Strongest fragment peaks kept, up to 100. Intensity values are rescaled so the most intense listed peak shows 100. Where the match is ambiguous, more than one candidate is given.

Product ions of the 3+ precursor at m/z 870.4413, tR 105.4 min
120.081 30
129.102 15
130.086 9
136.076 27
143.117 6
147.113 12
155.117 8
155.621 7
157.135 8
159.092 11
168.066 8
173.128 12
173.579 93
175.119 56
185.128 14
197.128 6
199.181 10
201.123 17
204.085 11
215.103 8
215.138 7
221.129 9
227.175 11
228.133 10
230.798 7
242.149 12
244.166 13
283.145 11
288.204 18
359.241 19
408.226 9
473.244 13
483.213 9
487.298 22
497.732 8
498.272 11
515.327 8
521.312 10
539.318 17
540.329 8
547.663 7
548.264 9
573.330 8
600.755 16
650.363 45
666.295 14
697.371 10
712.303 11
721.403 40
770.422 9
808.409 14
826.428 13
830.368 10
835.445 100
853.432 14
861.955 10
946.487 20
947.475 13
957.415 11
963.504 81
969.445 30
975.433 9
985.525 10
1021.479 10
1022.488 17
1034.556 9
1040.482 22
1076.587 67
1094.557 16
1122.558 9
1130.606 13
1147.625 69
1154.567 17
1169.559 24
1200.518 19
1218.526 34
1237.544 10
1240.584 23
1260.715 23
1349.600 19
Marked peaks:
- y1, 175.119
- y2, 288.204
- y3, 359.241
- y4, 487.298
- y5, 650.363
- y6, 721.403
- y7, 835.445
- y8, 963.504
- y9, 1076.587
- y10, 1147.625
- y11, 1260.715
- b6, 539.318
- b9, 826.428
- b10, 975.433
- b14, 1349.600
- y8-NH3, 946.487
- y10-NH3, 1130.606
- b5-H2O, 408.226
- b6-H2O, 521.312
- b9-H2O, 808.409
- b10-H2O, 957.415
- b13-H2O, 1218.526
- int. IA-CO, 157.135
- int. SI-CO, 173.128
- int. IA, 185.128
- int. LL-CO, 199.181
- int. SI, 201.123
- int. LL, 227.175
- int. LQ, 242.149
- imm. Y, 136.076
Potential peptides:
  GPSIALDTAC[Methylthio]SSSLLALQNAYQAIR: 99%
Modifications: methylthio (MMTS) blocking on C10
Explained intensity: 54%
Bond coverage: 14 of 24
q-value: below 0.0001
Stretches of unproven order: G1-L6, D7-A9, S11-L14

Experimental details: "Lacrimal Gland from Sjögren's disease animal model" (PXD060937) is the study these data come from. Organism of origin: Mus musculus. Sample conditions: material: lacrimal gland; strain: BALB/c; health: healthy control; time: 38 weeks of age; extract: urea lysate, S-Trap tryptic digest. Proteolysis: trypsin. The instrument was Orbitrap Fusion ETD, and the fragmentation method was HCD.